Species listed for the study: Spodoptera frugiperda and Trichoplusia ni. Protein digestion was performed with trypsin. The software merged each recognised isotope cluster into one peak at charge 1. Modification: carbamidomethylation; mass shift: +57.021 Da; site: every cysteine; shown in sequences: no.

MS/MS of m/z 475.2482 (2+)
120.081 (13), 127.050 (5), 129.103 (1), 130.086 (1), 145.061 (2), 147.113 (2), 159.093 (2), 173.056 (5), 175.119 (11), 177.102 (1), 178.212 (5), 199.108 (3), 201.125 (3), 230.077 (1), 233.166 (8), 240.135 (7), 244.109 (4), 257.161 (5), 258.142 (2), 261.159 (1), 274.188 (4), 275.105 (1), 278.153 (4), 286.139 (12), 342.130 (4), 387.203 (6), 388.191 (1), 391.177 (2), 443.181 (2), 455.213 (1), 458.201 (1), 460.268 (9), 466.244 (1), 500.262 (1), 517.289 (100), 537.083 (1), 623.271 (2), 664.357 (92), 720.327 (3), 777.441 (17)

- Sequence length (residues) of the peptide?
  Length: 8 residues.

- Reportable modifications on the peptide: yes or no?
  No, there is none to report.

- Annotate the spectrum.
  517.289 (y4); 664.357 (y5); 777.441 (y6); 120.081 (imm F); 286.139 (b3); 175.119 (y1); 460.268 (y3); 233.166 (internal-LF-CO); 257.161 (y2-NH3); 173.056 (b2); 274.188 (y2); 244.109 (internal-GW); 258.142 (a3); 145.061 (a2); 159.093 (imm W); 391.177 (internal-FGW); 261.159 (internal-LF); 500.262 (y4-NH3); 466.244 (precursor-H2O²⁺)

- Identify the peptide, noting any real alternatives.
  GDLFGWVR, 99%